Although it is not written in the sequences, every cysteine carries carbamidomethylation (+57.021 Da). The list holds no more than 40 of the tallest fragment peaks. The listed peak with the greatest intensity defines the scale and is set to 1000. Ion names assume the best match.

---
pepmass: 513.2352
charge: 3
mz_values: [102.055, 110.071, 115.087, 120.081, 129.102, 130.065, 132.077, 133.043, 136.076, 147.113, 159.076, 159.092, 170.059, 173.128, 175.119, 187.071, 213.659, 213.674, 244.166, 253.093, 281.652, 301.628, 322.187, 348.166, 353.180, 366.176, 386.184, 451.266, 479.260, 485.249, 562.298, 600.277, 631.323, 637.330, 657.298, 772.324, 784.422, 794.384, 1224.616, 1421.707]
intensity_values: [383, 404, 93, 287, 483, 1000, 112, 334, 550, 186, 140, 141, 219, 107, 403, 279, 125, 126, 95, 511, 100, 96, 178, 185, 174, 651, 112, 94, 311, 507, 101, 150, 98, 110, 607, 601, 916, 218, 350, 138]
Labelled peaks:
imm(E) 102.055
imm(H) 110.071
imm(F) 120.081
imm(Y) 136.076
internal TG 159.076
y_1 175.119
internal GE 187.071
b_2 253.093
b_5-H2O^2 281.652
y_2 322.187
b_3-H2O 348.166
b_3 366.176
a_4 451.266
b_4 479.260
y_3 485.249
b_5-H2O 562.298
y_4 600.277
b_6 637.330
y_5 657.298
y_6 772.324
Likeliest peptide: HDIITGEDGDYFR
Match confidence: confident, 99%
Modifications: none
Share of listed intensity explained: 56%
Bonds covered: 10 of 12
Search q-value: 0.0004
Measured neutral mass: 1536.684 Da

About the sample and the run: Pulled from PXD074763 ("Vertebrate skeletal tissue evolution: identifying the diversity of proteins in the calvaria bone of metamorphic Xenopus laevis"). The biological material was derived from Xenopus laevis. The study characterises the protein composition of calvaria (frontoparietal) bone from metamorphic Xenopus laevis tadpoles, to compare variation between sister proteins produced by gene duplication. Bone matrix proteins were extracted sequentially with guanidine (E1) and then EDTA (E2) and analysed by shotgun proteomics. Digested with trypsin. Which instrument? Q Exactive HF-X. Fragments with a clear isotope pattern were recalculated as singly charged ions.